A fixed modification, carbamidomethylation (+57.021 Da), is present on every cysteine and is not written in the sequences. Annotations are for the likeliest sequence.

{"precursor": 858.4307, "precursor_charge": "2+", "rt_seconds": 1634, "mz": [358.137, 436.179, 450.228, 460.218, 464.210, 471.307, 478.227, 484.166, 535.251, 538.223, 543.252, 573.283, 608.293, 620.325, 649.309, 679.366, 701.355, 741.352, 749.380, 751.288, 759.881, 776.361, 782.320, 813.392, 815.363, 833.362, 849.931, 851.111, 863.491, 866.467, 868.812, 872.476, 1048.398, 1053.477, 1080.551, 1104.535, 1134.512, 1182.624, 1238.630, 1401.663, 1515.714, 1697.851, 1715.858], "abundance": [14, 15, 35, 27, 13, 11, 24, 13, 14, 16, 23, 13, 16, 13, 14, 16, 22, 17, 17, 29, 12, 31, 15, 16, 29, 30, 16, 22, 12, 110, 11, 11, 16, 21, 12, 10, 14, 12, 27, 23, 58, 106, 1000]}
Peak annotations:
543.252	y5
866.467	y8
1080.551	y10
1238.630	y12
701.355	y13++
1515.714	y14
478.227	b4
535.251	b5
749.380	y14-H2O++
460.218	b4-H2O
833.362	b8-NH3
776.361	b15-H2O++
849.931	parent-NH3++
1715.858	parent
436.179	int(NYGT)
Best candidate: TVNYGTDVPLLSGDHK, 90%
Modifications: none | Theoretical neutral mass: 1714.8526 Da | Intensity explained: 72% | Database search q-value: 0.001 | From protein: Peptidase M20 dimerisation domain-containing protein (PDIGIT_LOCUS15025, A0A9W4XV39) | Residues: 329-344 | Species: Periconia digitata | Measured neutral mass: 1714.847 Da | Order not fixed by the main ion series: T1-V2, D7-V8, P9-L11, S12-K16

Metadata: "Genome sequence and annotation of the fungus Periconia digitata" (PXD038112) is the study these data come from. Sample from Periconia digitata. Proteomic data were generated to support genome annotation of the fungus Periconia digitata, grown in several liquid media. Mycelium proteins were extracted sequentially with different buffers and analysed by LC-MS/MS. Proteins were proteolysed with trypsin. MS instrument: timsTOF Pro.